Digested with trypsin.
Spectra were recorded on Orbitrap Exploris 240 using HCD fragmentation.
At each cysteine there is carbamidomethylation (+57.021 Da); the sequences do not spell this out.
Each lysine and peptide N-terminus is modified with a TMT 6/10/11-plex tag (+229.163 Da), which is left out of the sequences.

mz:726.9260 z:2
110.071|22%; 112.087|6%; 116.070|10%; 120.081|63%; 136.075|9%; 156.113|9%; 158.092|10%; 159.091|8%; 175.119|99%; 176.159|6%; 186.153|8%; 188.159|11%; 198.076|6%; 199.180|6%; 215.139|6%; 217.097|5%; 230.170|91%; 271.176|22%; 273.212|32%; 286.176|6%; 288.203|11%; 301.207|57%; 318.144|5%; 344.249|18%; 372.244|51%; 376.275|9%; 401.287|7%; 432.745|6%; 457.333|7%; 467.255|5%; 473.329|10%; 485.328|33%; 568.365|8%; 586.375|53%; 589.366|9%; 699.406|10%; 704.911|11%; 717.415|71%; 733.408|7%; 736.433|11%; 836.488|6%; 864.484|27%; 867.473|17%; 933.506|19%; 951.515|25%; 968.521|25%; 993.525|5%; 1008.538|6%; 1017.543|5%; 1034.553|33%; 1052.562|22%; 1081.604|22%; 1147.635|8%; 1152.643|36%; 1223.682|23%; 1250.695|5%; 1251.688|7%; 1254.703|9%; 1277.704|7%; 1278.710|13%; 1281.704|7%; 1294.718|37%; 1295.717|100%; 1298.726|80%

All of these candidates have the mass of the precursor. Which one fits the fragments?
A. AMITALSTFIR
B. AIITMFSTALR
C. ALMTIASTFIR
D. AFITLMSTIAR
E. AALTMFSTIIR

Result: E, AALTMFSTIIR. For the b and y ions, the match counts are 7 for A, 5 for B, 5 for C, 4 for D and 17 for E.

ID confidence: 99%
Peaks accounted for:
* 175.12 = y(1)
* 288.20 = y(2)
* 401.29 = y(3)
* 589.37 = y(5)
* 736.43 = y(6)
* 867.47 = y(7)
* 968.52 = y(8)
* 1081.60 = y(9)
* 1152.64 = y(10)
* 301.21 = b(1)
* 372.24 = b(2)
* 485.33 = b(3)
* 586.38 = b(4)
* 717.42 = b(5)
* 864.48 = b(6)
* 951.52 = b(7)
* 1052.56 = b(8)
* 158.09 = y(1)-17
* 271.18 = y(2)-17
* 568.37 = b(4)-18
* 699.41 = b(5)-18
* 933.51 = b(7)-18
* 1034.55 = b(8)-18
* 1147.64 = b(9)-18
* 273.21 = a(1)
* 344.25 = a(2)
* 457.33 = a(3)
* 836.49 = a(6)
* 215.14 = internal-LT
* 286.18 = internal-ALT
* 112.09 = imm. R-17
* 120.08 = imm. F
* 230.17 = tag ion